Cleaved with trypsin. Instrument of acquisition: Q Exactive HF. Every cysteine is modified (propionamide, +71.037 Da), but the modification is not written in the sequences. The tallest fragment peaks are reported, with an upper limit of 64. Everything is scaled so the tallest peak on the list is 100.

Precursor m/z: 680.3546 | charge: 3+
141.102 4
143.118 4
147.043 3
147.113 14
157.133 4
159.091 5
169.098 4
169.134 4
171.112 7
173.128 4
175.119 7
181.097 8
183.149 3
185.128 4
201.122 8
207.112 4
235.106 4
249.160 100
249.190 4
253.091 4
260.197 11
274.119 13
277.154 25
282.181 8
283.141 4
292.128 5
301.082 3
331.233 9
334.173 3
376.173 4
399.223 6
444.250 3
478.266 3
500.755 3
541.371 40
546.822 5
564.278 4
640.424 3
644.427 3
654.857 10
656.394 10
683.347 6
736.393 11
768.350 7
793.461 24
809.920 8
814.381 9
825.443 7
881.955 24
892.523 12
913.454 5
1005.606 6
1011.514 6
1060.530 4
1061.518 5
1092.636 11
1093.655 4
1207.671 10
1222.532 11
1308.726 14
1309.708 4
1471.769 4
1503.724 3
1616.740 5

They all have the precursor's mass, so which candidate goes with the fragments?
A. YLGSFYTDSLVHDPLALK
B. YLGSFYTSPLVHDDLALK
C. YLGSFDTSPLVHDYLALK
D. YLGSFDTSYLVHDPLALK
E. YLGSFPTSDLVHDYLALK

Choice A (YLGSFYTDSLVHDPLALK). Looking at matched b and y ions, we get 19 for A, 13 for B, 9 for C, 14 for D and 9 for E.

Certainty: 99%
Marked peaks:
147.113,y1
260.197,y2
331.233,y3
541.371,y5
656.394,y6
793.461,y7
892.523,y8
1005.606,y9
1092.636,y10
546.822,y10(2+)
1207.671,y11
1308.726,y12
654.857,y12(2+)
1471.769,y13
736.393,y13(2+)
809.920,y14(2+)
881.955,y16(2+)
277.154,b2
334.173,b3
814.381,b7-H2O
249.160,a2
143.118,int LG-CO
157.133,int LA-CO
171.112,int LG
173.128,int SL-CO
185.128,int LA
201.122,int SL
207.112,int SF-CO
235.106,int SF
253.091,int HD
274.119,int GSF-H2O
282.181,int PLA
292.128,int GSF